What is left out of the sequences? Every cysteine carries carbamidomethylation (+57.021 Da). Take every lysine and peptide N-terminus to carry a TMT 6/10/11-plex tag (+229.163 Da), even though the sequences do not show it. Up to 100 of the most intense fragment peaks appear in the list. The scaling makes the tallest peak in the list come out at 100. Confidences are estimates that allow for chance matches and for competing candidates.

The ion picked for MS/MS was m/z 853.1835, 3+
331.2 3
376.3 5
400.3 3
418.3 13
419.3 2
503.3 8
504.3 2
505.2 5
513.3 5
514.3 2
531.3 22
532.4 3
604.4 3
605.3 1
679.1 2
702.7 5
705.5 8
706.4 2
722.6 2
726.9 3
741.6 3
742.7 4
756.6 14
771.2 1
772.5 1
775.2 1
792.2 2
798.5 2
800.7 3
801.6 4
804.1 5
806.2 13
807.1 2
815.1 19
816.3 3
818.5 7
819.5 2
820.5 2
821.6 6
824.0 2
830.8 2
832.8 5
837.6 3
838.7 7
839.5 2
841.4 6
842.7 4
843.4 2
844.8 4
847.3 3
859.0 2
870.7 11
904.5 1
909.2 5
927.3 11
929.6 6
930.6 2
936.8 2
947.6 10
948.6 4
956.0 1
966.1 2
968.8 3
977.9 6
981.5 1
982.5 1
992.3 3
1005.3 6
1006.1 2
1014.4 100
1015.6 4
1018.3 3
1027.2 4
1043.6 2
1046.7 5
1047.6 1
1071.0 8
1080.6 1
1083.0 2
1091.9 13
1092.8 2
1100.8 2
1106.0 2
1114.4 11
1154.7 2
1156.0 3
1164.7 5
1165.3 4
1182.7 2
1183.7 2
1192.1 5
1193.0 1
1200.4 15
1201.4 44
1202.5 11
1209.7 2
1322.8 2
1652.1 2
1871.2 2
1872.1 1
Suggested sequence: TSIPLTSPQKVELTVEK
Match confidence: very strong
Competing matches: n/a
PTMs: only the fixed ones
Molecular formula: C107[13C]12H204N23[15N]3O34
Theoretical neutral mass: 2556.5347 Da
Bond coverage: 14 of 16
Taxon: Rattus norvegicus
Observed mass: 2556.529 Da
Order not shown by the fragments: P4-L5, P8-Q9
Ions assigned: 376.3 (y1), 604.4 (y3), 705.5 (y4), 818.5 (y5), 947.6 (y6), 1046.7 (y7), 702.7 (y8^2), 815.1 (y10^2), 909.2 (y12^2), 1014.4 (y14^2), 1114.4 (y16^2), 331.2 (b1), 418.3 (b2), 531.3 (b3), 741.6 (b5), 842.7 (b6), 1154.7 (b9), 756.6 (b10^2), 870.7 (b12^2), 927.3 (b13^2), 977.9 (b14^2), 1027.2 (b15^2), 1091.9 (b16^2), 400.3 (b2-18), 503.3 (a3), 806.2 (b11^2 or y10-18^2), 419.3 (b2 13C), 532.4 (b3 13C), 605.3 (y3 13C), 706.4 (y4 13C), 819.5 (y5 13C), 948.6 (y6 13C), 1047.6 (y7 13C)

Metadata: The specimen is from Rattus norvegicus. Sample details: strain: Han Wistar (RjHan:WI); time: 12 weeks on diet; diet: CDAA and CSAA animals mixed in one TMT plex. The digesting enzyme was trypsin. Which instrument and fragmentation? Orbitrap Fusion Lumos and CID. Fragment masses are of low resolution, good to about 0.5 m/z.